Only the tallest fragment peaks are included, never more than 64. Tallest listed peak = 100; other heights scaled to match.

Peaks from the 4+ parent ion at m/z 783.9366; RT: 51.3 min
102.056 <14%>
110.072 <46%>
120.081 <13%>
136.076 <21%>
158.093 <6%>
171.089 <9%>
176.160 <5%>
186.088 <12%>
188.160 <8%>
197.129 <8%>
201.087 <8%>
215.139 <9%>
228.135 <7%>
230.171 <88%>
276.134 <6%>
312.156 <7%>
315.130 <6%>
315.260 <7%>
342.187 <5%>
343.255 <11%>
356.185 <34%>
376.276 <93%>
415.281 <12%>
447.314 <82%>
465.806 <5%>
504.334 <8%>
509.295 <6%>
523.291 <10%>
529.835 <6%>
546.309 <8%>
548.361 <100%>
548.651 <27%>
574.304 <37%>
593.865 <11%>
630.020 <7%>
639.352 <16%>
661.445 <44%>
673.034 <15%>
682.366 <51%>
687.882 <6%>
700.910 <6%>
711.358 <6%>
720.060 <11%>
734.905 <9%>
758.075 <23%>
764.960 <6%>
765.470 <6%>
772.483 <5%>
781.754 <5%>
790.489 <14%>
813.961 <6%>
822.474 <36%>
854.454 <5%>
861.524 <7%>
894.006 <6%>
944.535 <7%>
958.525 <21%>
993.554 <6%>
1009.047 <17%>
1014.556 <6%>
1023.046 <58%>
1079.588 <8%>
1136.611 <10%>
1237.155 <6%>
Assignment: [+229.1629]-IK[+229.1629]ELTERAEDE[+14.0157]EEINAELTAK[+229.1629] [0.75]; else [+229.1629]-IK[+229.1629]ELTERAEDEE[+14.0157]EINAELTAK[+229.1629] [0.10]
Same sequence; the site is what is uncertain.
Taxon: Mus musculus
Precursor neutral mass: 3131.717 Da
Fragment ions (top candidate): 102.056 (E immonium); 158.093 (int. NA-CO); 186.088 (int. NA); 197.129 (int. LT-H2O); 201.087 (int. AE); 215.139 (int. LT); 228.135 (int. IN); 230.171 (intact tag); 315.130 (int. NAE); 315.260 (a1); 343.255 (b1); 376.276 (y1); 415.281 (b3++); 447.314 (y2); 548.361 (y3); 548.651 (b10+++); 639.352 (b12+++); 661.445 (y4); 682.366 (b13+++); 720.060 (b14+++); 758.075 (b15+++); 764.960 (b9++); 772.483 (y5-H2O); 781.754 (b16+++); 790.489 (y5); 813.961 (b10-NH3++); 822.474 (b10++); 861.524 (y6); 894.006 (b11++); 958.525 (b12++); 1023.046 (b13++); 1079.588 (b14++); 1136.611 (b15++)

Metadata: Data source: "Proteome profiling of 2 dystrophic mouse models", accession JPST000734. The sample was taken from Mus musculus. Sample conditions: strain: C57BL/6 background; material: tibialis anterior muscle; health: mixed: healthy and Duchenne muscular dystrophy models; time: 16 weeks of age; multiplexed genotypes: wild type, mdx, mdx52 (3 mice each); fraction: IEF fraction 41. Proteins were subjected to digestion with trypsin. The peptide ions were fragmented by HCD; the mass spectrometer was Q Exactive.